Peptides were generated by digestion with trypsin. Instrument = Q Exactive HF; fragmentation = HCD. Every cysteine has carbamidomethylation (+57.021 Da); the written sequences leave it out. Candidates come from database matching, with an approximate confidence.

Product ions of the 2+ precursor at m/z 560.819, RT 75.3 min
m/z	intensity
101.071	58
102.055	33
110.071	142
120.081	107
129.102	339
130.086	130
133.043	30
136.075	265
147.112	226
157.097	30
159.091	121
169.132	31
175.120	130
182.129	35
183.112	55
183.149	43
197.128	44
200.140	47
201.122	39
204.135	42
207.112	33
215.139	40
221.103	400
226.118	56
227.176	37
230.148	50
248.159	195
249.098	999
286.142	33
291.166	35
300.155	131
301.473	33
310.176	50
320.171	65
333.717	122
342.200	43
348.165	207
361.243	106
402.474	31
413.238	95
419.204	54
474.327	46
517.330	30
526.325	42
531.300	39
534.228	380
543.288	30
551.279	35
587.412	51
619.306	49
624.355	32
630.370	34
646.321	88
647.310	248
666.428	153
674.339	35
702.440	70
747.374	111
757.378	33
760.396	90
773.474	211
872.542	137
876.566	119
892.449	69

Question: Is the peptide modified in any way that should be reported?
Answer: Negative.

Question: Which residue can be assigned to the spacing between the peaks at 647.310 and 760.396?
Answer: They sit 113.086 apart, and that matches leucine or isoleucine (L/I) (residue mass 113.084).

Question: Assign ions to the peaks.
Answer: 147.112 (y1+), 248.159 (y2+), 361.243 (y3+), 474.327 (y4+), 773.474 (y7+), 647.310 (b6+), 760.396 (b7+), 129.102 (y1-H2O+), 130.086 (y1-NH3+), 230.148 (y2-H2O+), 102.055 (a1+), 619.306 (a6+), 300.155 (int(EIG)), 413.238 (int(EIGL)), 120.081 (immonium F)

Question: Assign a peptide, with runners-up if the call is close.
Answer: EAFEIGLLTK
Estimated probability: 90%